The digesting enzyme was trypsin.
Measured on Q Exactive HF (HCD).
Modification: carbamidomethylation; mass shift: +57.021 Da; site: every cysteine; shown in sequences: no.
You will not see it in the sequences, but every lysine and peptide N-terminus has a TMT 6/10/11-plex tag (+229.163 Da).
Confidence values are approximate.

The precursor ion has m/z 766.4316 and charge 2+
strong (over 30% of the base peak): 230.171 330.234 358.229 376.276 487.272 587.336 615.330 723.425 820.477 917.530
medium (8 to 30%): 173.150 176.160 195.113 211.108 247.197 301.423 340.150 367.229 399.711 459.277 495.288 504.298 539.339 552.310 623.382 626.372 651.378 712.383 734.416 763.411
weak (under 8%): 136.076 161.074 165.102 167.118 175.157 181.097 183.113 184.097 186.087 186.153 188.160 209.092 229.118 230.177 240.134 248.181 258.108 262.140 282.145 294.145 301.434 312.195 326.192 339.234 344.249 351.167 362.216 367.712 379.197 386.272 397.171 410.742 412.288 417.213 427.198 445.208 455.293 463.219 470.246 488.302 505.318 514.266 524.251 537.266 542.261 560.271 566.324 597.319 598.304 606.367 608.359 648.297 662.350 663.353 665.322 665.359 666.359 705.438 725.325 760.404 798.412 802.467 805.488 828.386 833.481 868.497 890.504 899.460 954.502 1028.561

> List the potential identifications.
QEQPPPSYK
ID confidence: near certain
Alternative assignments: n/a

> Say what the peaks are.
immonium Y (136.076), internal PP-CO (167.118), internal PP (195.113), whole tag (230.171), internal EQ (258.108), internal PPS (282.145), a1 (330.234), b1 (358.229), y4 2+ (362.216), y1 (376.276), internal PPPS (379.197), y5 2+ (410.742), internal PPSY (445.208), b2-NH3 (470.246), b2 (487.272), y2 (539.339), internal PPPSY (542.261), a3 (587.336), b3-H2O (597.319), b3-NH3 (598.304), y3-H2O (608.359), b3 (615.330), y3 (626.372), b4 (712.383), y4 (723.425), y5-H2O (802.467), y5 (820.477), y6 (917.530), y7-NH3 (1028.561)

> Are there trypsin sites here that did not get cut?
No.

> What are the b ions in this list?
b1, b2, b3 and b4.

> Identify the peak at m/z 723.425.
That's y4 at m/z 723.425, in other words the last 4 residues (PSYK), charge 1+.

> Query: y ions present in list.
y1, y2, y3, y4, y5 and y6.